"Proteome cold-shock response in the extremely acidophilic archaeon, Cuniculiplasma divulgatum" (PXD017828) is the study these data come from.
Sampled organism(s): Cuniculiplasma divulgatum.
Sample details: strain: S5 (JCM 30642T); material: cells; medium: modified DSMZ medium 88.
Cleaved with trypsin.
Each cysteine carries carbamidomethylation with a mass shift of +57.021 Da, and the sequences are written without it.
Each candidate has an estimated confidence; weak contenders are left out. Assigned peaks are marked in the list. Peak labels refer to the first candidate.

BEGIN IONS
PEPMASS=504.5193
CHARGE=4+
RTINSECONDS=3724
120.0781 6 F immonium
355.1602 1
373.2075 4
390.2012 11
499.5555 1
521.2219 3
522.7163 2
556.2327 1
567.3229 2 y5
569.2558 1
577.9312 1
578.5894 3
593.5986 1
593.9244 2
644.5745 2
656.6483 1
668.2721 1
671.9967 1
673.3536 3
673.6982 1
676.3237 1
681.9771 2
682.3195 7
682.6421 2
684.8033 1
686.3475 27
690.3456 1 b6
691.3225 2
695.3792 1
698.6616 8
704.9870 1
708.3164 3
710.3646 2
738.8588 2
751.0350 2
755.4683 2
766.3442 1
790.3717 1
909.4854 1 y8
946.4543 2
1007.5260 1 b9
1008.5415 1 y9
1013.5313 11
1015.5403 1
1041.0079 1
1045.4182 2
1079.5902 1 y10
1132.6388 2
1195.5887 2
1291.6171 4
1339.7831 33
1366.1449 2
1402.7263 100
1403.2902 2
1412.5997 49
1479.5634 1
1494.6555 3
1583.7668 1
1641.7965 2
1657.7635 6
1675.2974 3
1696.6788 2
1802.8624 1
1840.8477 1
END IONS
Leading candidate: KFEVGEFVAVNIDPSVHK
Confidence: 0.90
Calculated mass: 2014.0524 Da
Bond coverage: 5 of 17
Source protein: Large ribosomal subunit protein eL21 (rpl21e, A0A1N5SV35)
Organism: Cuniculiplasma divulgatum
Residues the ladder does not order: K1-E6, F7-V8, N11-D13, P14-K18